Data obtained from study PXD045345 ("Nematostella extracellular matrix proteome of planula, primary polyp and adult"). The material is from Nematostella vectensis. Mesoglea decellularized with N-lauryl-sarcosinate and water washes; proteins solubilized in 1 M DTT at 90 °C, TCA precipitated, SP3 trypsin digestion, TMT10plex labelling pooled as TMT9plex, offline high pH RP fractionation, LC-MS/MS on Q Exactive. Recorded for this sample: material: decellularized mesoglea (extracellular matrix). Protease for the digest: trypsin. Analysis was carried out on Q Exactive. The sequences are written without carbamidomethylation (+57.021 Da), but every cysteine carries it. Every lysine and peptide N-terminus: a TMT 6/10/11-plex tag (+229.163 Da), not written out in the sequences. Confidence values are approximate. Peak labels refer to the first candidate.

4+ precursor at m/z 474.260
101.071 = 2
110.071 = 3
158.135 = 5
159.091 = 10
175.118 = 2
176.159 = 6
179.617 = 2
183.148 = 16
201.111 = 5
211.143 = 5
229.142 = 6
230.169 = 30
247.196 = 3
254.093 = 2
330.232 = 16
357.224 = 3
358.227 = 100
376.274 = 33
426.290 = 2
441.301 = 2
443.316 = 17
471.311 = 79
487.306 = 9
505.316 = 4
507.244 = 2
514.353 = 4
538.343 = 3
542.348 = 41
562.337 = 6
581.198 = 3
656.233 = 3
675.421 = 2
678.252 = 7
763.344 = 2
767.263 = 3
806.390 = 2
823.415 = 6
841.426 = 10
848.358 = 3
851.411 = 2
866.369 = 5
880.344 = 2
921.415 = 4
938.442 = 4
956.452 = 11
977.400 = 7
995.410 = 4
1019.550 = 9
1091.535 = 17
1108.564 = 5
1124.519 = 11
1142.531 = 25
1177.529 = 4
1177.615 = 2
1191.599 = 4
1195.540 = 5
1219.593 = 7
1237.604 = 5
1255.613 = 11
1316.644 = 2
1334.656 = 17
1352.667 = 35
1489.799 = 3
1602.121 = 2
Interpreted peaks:
  101.071 imm Q
  159.091 imm W
  183.148 internal PI-28
  211.143 internal PI
  230.169 cleaved tag
  330.232 a1
  358.227 b1
  376.274 y1
  443.316 a2
  471.311 b2
  487.306 y2-18
  505.316 y2
  514.353 a3
  542.348 b3
  562.337 y3
  581.198 internal IWD(+37.95)Q
  675.421 y4
  678.252 internal PIWD(+37.95)Q
  938.442 y6-18
  956.452 y6
  1091.535 b7
  1124.519 y7-18
  1142.531 y7
  1191.599 a8
  1219.593 b8
  1237.604 y8-18
  1255.613 y8
  1334.656 y9-18
  1352.667 y9
Leading candidate: QLAPIWDQLGEK + a calcium ion in place of two protons (+37.947 Da) (site open) (strong, 90%)
Measured neutral mass: 1893.011 Da